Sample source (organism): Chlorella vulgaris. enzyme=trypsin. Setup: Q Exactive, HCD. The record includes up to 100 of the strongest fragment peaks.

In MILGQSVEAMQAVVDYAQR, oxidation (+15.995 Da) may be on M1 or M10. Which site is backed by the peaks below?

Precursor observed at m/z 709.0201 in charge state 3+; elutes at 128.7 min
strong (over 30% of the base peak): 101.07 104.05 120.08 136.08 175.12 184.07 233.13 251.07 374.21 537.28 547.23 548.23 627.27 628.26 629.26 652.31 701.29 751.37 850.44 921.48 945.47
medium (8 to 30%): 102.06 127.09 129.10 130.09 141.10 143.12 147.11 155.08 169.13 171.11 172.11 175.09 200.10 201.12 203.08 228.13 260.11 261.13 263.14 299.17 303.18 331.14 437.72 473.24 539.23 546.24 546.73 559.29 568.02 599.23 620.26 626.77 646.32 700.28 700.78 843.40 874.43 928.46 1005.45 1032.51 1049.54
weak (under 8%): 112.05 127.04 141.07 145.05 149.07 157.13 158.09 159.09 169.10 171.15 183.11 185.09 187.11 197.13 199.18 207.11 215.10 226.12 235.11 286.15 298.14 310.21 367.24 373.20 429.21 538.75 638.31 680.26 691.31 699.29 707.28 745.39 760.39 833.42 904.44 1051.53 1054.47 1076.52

The modification is on M1: M[Oxidation]ILGQSVEAMQAVVDYAQR. b2 at 261.13, b8 at 874.43 and b9 at 945.47 can be explained by M1 but not by M10.

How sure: very strong, 99%
Annotated peaks:
- 101.07: Imm-Q
- 102.06: Imm-E
- 104.05: Imm-M
- 136.08: Imm-Y
- 158.09: y1-17
- 175.12: y1
- 197.13: b2-64
- 233.13: a2
- 261.13: b2
- 286.15: y2-17
- 299.17: internal LGQ
- 303.18: y2
- 310.21: b3-64
- 331.14: internal AMQ
- 374.21: b3
- 537.28: y4
- 559.29: b5
- 646.32: b6
- 652.31: y5
- 745.39: b7
- 751.37: y6
- 833.42: y7-17
- 850.44: y7
- 874.43: b8
- 921.48: y8
- 945.47: b9
- 1032.51: y9-17
- 1049.54: y9
- 1076.52: b10